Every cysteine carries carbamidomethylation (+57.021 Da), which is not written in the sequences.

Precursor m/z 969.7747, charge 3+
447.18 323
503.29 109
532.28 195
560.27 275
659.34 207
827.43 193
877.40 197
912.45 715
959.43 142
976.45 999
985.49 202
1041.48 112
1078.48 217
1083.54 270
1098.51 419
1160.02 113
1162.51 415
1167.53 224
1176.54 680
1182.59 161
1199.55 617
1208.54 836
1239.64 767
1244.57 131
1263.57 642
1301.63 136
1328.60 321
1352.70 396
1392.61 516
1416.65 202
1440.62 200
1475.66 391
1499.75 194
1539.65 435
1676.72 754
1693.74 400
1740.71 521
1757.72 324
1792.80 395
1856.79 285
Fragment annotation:
ion	m/z
y4	503.29
y8	976.45
y10	1162.51
y11	1263.57
y12	1392.61
y13	1539.65
y14	1757.72
y15	1856.79
y18²⁺	1078.48
y19²⁺	1160.02
y20²⁺	1208.54
y8-CH4SO	912.45
y8-NH3	959.43
y10-CH4SO	1098.51
y12-CH4SO	1328.60
y13-CH4SO	1475.66
y14-CH4SO	1693.74
y14-NH3	1740.71
y15-CH4SO	1792.80
y20-CH4SO²⁺	1176.54
y20-H2O²⁺	1199.55
y24-H2O²⁺	1416.65
PYAD internal	447.18
PYADL internal	560.27
PYADLV internal	659.34
Rank 1: GLSYAPYADLVW[Dioxidation]FETGEPNM[Oxidation]DEARK (possible, 40%)

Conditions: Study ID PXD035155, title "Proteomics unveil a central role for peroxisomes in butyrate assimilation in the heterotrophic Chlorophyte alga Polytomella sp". The sample was taken from Polytomella sp. SAG 198.80. The digestion used trypsin. Acquired on Q Exactive HF.